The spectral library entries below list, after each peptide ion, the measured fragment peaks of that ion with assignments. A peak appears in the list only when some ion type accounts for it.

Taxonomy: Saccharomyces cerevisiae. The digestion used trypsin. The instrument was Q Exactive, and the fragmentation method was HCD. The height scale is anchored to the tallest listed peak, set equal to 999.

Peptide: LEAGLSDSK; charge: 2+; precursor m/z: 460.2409
84.045:23(Imm-E-H2O) 84.081:66(Imm-K-NH3) 86.096:999(Imm-L/I) 88.040:11(Imm-D) 102.055:82(Imm-E) 129.102:89(y1-H2O+)
130.085:41(y1-NH3+) 143.117:34(int(GL-CO)) 147.112:84(y1+) 171.112:24(int(GL)) 173.128:15(int(LS-CO)) 183.077:18(int(EA-H2O))
201.087:18(int(EA)) 201.122:12(int(LS)) 215.137:486(a2+) 234.144:191(y2+) 242.150:29(int(AGL)) 243.133:257(b2+)
314.172:11(b3+) 349.171:45(y3+) 418.193:15(y4-H2O+) 436.202:91(y4+) 549.289:21(y5+) 606.310:69(y6+)
659.329:18(y7-H2O+) 677.341:216(y7+) 788.365:16(y8-H2O+) 806.390:40(y8+)
Estimated probability: 99%

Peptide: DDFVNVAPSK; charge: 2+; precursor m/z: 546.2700
84.081:49(Imm-K-NH3) 88.040:34(a1+) 120.081:999(Imm-F) 129.102:84(y1-H2O+) 130.086:36(y1-NH3+) 141.102:20(int(AP-CO))
147.112:109(y1+) 169.096:29(int(AP)) 185.090:41(int(PS)) 186.122:24(int(VN-CO)) 203.065:93(a2+) 214.117:85(int(VN))
216.135:19(y2-H2O+) 219.149:95(int(FV-CO)) 231.059:146(b2+) 234.144:75(y2+) 247.145:25(int(FV)) 285.154:20(int(NVA))
313.186:85(y3-H2O+) 331.199:468(y3+) 350.133:20(a3+) 361.189:24(int(FVN)) 378.125:126(b3+) 384.224:19(y4-H2O+)
402.236:183(y4+) 501.304:44(y5+) 598.319:30(y6-NH3+) 615.347:169(y6+) 714.422:100(y7+) 861.476:27(y8+)
Estimated probability: 99%

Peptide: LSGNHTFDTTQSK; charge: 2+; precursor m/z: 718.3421
101.071:365(Imm-Q) 110.071:334(Imm-H) 129.102:962(y1-H2O+) 130.086:309(y1-NH3+) 147.112:704(y1+) 201.123:136(b2+)
216.097:122(int(QS)) 216.134:371(y2-H2O+) 234.144:999(y2+) 239.113:92(int(HT)) 344.190:435(y3-H2O+) 345.175:659(y3-NH3+)
362.201:739(y3+) 372.187:97(b4+) 463.247:278(y4+) 481.250:334(a5+) 491.227:83(b5-H2O+) 509.243:450(b5+)
523.749:269(y9-H2O++) 532.749:147(y9++) 564.296:577(y5+) 592.278:95(b6-H2O+) 609.271:98(y11-H2O++) 610.286:380(b6+)
618.286:125(y11++) 652.799:102(y12-H2O++) 653.291:116(y12-NH3++) 661.799:481(y12++) 679.318:345(y6+) 709.335:533(prec-H2O++)
709.838:735(prec-NH3++) 757.354:139(b7+) 826.391:565(y7+) 872.383:326(b8+) 927.436:704(y8+) 955.420:104(b9-H2O+)
1056.462:162(b10-H2O+) 1074.466:111(b10+) 1184.508:110(b11-H2O+) 1289.563:86(b12+)
Estimated probability: 99%

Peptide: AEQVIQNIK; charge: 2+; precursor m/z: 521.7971
84.044:407(Imm-E-H2O) 84.081:115(Imm-K-NH3) 86.097:491(Imm-L/I) 101.071:900(Imm-Q) 102.055:290(Imm-E) 129.101:136(y1-H2O+)
130.085:113(y1-NH3+) 147.112:277(y1+) 173.091:999(a2+) 200.138:228(int(QV-CO)) 201.087:619(b2+) 228.135:123(int(QV))
240.097:127(int(EQ-H2O)) 242.150:134(int(IQ)) 243.107:130(int(QN)) 258.107:87(int(EQ)) 260.196:106(y2+) 308.194:78(y5++)
329.144:411(b3+) 356.194:241(int(IQN)) 357.217:78(y3-NH3+) 374.242:283(y3+) 400.215:36(a4+) 428.216:80(b4+)
455.263:76(int(VIQN)) 469.274:56(int(QVIQ)) 484.289:138(y4-H2O+) 485.270:244(y4-NH3+) 502.296:324(y4+) 615.375:611(y5+)
714.449:366(y6+) 825.491:159(y7-NH3+) 842.509:125(y7+)
Estimated probability: 99%